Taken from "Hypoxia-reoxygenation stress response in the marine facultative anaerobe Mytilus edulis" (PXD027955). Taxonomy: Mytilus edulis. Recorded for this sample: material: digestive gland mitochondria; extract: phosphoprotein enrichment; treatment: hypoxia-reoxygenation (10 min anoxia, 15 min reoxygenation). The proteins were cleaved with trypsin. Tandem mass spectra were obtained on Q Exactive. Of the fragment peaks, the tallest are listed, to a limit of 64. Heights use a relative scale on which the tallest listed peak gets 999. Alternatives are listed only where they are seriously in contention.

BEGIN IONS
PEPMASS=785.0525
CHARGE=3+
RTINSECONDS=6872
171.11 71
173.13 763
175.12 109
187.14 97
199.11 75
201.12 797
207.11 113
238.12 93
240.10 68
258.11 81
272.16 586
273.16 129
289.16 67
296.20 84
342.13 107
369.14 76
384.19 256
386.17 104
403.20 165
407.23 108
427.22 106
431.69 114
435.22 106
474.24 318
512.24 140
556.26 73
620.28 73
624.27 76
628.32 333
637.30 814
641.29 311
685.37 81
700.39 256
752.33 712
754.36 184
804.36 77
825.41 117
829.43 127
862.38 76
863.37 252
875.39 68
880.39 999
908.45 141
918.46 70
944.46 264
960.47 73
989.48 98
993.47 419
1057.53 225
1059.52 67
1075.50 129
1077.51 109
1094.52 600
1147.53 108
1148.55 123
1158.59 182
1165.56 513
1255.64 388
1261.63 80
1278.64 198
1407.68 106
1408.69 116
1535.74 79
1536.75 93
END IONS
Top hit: TVAYPSAQQELATLQDYANNR
Match probability: 99%
PTMs: none | Monoisotopic mass: 2352.1346 Da | Mass error: +0.5 ppm | Bonds covered: 16 of 20 | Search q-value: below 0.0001 | From protein: PrlC (MEDL_62017, A0A8S3UXM1) | Residues: 217-237 | Observed mass: 2352.136 Da | Order not fixed by the main ion series: T1-V2, P5-Q8
Ions assigned: 171.11 internal VA | 173.13 a2 | 175.12 y1 | 201.12 b2 | 240.10 internal QE-18 | 258.11 internal QE | 272.16 b3 | 289.16 y2 | 384.19 internal PSAQ | 403.20 y3 | 407.23 a4 | 431.69 y7-18(2+) | 435.22 b4 | 474.24 y4 | 512.24 internal PSAQQ | 620.28 y5-17 | 637.30 y5 | 641.29 internal PSAQQE | 752.33 y6 | 862.38 y7-18 | 863.37 y7-17 | 880.39 y7 | 993.47 y8 | 1075.50 b10 | 1094.52 y9 | 1165.56 y10 | 1278.64 y11 | 1407.68 y12 | 1408.69 y12 isotope | 1535.74 y13 | 1536.75 y13 isotope